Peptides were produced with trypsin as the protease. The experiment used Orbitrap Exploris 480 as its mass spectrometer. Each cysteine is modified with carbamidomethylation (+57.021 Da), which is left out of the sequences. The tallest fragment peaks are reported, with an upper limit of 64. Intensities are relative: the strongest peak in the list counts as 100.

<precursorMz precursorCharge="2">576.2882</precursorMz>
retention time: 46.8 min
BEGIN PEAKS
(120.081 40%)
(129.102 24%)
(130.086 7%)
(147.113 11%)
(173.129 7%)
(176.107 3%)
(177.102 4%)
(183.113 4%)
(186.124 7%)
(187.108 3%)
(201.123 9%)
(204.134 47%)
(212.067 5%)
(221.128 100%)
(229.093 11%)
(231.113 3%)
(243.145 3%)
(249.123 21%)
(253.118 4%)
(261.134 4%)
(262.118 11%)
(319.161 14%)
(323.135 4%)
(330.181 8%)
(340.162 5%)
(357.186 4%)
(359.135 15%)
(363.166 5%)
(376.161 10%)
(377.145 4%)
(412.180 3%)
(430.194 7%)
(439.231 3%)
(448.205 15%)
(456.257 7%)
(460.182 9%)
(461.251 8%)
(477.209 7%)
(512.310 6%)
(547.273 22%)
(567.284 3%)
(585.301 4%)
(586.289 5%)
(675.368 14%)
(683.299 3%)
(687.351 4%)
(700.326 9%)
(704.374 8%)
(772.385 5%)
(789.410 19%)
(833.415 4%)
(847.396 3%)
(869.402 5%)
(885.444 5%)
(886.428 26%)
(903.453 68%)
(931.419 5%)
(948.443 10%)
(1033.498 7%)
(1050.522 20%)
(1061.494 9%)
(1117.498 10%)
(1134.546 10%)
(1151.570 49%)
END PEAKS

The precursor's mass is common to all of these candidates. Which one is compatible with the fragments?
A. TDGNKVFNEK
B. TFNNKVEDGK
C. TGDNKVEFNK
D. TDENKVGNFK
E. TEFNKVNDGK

Candidate B. Count of matched b and y ions: 2 for A, 15 for B, 2 for C, 2 for D and 7 for E.

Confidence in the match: 99%
Labelled peaks:
a2 221.128
y8 903.453
parent 1151.570
y2 204.134
immonium F 120.081
y8-NH3 886.428
y1-H2O 129.102
y5 547.273
b2 249.123
y9 1050.522
y7 789.410
y4 448.205
y6 675.368
y3 319.161
int NN 229.093
y1 147.113
int FN 262.118
b8 948.443
int FNN 376.161
b4-NH3 460.182
b6 704.374
y2-H2O 186.124
y1-NH3 130.086
b4 477.209
y9-NH3 1033.498
y4-H2O 430.194
int NNKV 456.257
b3 363.166
y7-NH3 772.385
y8-H2O 885.444
b8-NH3 931.419
int NNK 357.186
b7 833.415
b6-NH3 687.351
int NK 243.145
y2-NH3 187.108
b2-H2O 231.113
parent-H2O++ 567.284